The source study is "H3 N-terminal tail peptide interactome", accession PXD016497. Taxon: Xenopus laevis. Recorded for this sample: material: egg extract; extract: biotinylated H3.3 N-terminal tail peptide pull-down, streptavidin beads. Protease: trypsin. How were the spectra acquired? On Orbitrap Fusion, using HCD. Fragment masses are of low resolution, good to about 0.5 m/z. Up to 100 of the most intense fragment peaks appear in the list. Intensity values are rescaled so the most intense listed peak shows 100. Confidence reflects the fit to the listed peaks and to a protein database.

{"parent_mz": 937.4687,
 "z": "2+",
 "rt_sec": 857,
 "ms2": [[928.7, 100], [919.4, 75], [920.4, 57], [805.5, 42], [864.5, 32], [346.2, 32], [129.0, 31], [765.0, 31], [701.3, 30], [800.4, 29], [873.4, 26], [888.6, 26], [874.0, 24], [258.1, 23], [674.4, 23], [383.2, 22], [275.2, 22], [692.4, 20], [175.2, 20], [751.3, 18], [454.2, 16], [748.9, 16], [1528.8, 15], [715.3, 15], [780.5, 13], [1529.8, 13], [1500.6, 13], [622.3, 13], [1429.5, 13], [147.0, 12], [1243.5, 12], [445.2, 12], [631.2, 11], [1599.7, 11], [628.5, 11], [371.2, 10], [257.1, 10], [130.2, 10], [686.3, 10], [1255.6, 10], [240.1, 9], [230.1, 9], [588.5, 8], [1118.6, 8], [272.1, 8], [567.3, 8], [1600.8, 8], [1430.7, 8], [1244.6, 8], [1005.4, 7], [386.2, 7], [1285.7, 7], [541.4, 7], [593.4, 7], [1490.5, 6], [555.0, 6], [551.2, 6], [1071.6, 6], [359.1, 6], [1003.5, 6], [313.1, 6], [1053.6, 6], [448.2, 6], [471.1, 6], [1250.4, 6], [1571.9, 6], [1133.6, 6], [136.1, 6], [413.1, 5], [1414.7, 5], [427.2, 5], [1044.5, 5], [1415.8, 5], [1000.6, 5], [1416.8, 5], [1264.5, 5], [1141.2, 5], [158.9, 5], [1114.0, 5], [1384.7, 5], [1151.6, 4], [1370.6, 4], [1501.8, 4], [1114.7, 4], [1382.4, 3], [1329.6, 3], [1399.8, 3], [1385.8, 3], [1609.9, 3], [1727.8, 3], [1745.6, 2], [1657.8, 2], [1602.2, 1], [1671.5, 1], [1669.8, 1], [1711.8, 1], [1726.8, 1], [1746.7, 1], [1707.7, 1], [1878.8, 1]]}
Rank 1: KAEESRGEINEWVAQK, 0.90
PTMs: none
Calculated monoisotopic mass: 1872.9330 Da
Precursor mass error: -5.4 ppm
Matched intensity: 44%
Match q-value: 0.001
From protein: Leukocyte elastase inhibitor (serpinb6.L, Q7SYX2)
Neutral mass: 1872.923 Da
Annotated peaks:
- y1-H2O, 129.0
- y1, 147.0
- Imm-W, 158.9
- y2-H2O, 257.1
- y2-NH3, 258.1
- y2, 275.2
- y3, 346.2
- y4-H2O, 427.2
- y4, 445.2
- b11²⁺, 622.3
- y5, 631.2
- b6, 701.3
- b12²⁺, 715.3
- b13²⁺, 765.0
- b14²⁺, 800.4
- b15²⁺ or y15-H2O²⁺, 864.5
- y15²⁺, 873.4
- prec-H2O²⁺, 928.7
- b9, 1000.6
- b10, 1114.7
- b11, 1243.5
- b11 iso1, 1244.6
- y11, 1329.6
- y12-NH3, 1399.8
- b12, 1429.5
- b12 iso1, 1430.7
- b13, 1528.8
- b13 iso1, 1529.8
- b14, 1599.7
- b14 iso1, 1600.8
- y14-NH3, 1657.8